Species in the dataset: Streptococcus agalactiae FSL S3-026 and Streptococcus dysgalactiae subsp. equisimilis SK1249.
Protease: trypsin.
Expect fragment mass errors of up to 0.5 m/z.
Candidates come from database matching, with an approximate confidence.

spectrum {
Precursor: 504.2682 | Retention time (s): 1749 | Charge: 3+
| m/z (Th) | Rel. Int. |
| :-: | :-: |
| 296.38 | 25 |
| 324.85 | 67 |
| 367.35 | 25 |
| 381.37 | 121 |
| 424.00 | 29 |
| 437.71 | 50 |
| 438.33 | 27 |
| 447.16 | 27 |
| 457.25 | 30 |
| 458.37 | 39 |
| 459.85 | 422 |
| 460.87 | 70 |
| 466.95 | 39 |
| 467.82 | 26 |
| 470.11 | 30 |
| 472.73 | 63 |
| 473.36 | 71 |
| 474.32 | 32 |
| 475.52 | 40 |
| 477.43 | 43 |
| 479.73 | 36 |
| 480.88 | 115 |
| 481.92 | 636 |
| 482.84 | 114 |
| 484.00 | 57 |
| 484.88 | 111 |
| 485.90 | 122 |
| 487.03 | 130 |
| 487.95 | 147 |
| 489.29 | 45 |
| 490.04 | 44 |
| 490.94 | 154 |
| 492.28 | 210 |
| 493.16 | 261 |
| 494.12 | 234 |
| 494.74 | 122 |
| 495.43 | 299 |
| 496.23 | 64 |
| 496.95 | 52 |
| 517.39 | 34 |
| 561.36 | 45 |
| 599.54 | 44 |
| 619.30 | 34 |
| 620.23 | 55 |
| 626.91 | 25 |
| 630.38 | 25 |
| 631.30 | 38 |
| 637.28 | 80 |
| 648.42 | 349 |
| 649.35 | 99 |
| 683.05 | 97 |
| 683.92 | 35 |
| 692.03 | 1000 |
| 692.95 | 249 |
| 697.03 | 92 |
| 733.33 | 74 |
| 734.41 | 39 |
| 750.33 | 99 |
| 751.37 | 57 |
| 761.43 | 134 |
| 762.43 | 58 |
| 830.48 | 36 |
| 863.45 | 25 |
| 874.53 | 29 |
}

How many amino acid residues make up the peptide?
14 residues in total.

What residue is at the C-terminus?
The residue is lysine (K).

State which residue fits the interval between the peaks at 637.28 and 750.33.
The gap equals 113.05 and corresponds to leucine or isoleucine (L/I), which has a residue mass of 113.08.

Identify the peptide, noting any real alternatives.
KSGNSYLISNDGKK
Reliability: 99%

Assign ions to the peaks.
y7^2+ = 381.37, y4 = 447.16, y5 = 561.36, b6 = 637.28, y6 or y12^2+ = 648.42, b13^2+ or y13-H2O^2+ = 683.05, y13^2+ = 692.03, b7 = 750.33, b7 isotope = 751.37, y7 = 761.43, y7 isotope = 762.43, b8 = 863.45, y8 = 874.53

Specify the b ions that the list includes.
b6, b7 and b8.

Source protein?
Predicted membrane protein (NCTC8185_01131, A0A837KXQ9, Streptococcus agalactiae), residues 393 to 406; it is shared, with other genes numbering 4.

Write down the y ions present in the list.
y4, y5, y7, y8 and y13.